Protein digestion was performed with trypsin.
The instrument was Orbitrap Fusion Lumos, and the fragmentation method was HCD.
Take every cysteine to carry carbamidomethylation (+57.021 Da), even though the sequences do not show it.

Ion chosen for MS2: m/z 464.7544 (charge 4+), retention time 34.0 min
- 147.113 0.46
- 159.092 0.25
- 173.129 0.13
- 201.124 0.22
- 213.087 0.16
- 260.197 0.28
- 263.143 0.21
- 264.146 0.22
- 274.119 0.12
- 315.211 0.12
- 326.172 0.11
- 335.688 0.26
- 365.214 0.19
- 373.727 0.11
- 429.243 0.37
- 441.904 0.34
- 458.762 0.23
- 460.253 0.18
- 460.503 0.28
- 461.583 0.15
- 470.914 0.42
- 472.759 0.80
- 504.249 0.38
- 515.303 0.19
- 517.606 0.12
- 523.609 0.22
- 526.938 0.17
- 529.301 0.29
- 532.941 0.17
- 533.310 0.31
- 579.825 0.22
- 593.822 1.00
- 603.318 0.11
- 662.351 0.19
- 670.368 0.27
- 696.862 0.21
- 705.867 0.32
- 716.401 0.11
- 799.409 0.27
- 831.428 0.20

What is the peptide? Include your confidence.
RRMTIAQSLEHSWIK
How sure: 99%
Alternative assignments: none

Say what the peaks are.
147.113,y1
159.092,imm. W
173.129,int SL-CO
201.124,int SL
260.197,y2
264.146,b4-H2O++
274.119,int SW
335.688,y5++
365.214,b6++
429.243,b7++
441.904,b11+++
460.253,p-H2O++++
460.503,p-NH3++++
470.914,b12+++
472.759,b8++
515.303,y4-H2O
529.301,b9++
532.941,b13+++
533.310,y4
593.822,b10++
662.351,b11++
670.368,y5
696.862,b12-H2O++
705.867,b12++
799.409,y6

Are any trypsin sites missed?
2: after R1 and R2.